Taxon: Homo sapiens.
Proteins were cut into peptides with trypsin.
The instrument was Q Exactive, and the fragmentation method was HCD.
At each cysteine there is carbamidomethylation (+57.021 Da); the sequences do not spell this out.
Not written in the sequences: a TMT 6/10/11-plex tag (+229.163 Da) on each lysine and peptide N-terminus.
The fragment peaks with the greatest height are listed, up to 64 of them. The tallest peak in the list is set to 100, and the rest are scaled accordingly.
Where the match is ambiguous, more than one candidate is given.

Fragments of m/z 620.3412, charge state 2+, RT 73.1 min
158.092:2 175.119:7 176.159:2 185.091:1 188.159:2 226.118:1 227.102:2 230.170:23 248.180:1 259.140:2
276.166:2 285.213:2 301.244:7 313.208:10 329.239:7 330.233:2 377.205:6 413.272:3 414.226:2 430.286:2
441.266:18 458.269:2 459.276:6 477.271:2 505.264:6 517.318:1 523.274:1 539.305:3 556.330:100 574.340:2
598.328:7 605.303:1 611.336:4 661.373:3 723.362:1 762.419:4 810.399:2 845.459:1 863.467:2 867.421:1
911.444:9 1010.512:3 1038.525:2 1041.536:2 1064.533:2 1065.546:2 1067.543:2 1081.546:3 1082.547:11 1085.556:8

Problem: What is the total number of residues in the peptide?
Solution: Peptide length = 10 residues.

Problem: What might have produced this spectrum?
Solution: VTSGSTTTTR, probability 99%

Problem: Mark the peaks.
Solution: 158.09 y1-NH3, 175.12 y1, 230.17 tag ion, 259.14 y2-NH3, 276.17 y2, 301.24 a1, 329.24 b1, 430.29 b2, 517.32 b3, 556.33 b4-H2O, 574.34 b4, 611.34 precursor-H2O(2+), 661.37 b5, 723.36 y7, 762.42 b6, 810.40 y8, 845.46 b7-H2O, 863.47 b7, 911.44 y9